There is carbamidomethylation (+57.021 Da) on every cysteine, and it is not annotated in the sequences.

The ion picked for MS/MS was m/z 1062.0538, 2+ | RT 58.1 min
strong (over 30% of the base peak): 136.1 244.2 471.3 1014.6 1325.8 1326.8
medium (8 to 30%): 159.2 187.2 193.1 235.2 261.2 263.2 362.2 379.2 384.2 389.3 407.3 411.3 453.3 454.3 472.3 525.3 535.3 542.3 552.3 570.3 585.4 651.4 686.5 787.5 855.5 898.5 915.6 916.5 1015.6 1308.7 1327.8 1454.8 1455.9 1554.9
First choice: SVGYYVEPTIVQTTNPLNK (99%)
Calculated monoisotopic mass: 2122.0946 Da; Error: -0.7 ppm; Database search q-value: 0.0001; Neutral mass: 2122.093 Da; Residues the ladder does not order: S1-V2, P8-I10, P16-L17, N18-K19
Ions assigned: 136.1 Y immonium; 159.2 a2; 187.2 b2; 244.2 b3; 261.2 y2; 379.2 a4; 389.3 b4-H2O; 407.3 b4; 453.3 y4-H2O; 454.3 y4-NH3; 471.3 y4; 472.3 y4 13C; 542.3 a5; 552.3 b5-H2O; 570.3 b5; 585.4 y5; 651.4 b6-H2O; 686.5 y6; 787.5 y7; 898.5 y8-NH3; 915.6 y8; 916.5 y8 13C; 1014.6 y9; 1015.6 y9 13C; 1308.7 y12-NH3 or a12; 1325.8 y12; 1326.8 y12 13C; 1454.8 y13; 1455.9 y13 13C

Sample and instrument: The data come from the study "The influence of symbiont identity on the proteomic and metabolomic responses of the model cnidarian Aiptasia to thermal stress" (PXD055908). The sample derives from Exaiptasia diaphana. The sample: material: host tissue fraction (symbionts removed). Proteins were digested with trypsin. Mass spectrometer: Orbitrap Fusion Lumos. Fragmentation method: HCD. Fragments were measured at unit resolution, so match them within 0.5 m/z.